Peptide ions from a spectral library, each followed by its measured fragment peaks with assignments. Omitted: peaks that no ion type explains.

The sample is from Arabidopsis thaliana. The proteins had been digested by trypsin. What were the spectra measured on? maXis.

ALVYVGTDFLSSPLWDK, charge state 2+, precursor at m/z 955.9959
262.137	7	y2
284.196	40	b3
419.267	17	a4
447.259	40	b4
448.216	10	y3
518.330	13	a5
546.328	21	b5
603.351	8	b6
658.355	37	y5
745.387	29	y6
814.409	21	y14^2
819.421	9	b8
832.419	25	y7
927.484	8	y8-18
945.500	31	y8
1092.571	13	y9
1207.595	26	y10
1308.652	18	y11
1365.665	100	y12
1464.734	35	y13
1627.807	14	y14
Confidence in the match: 0.99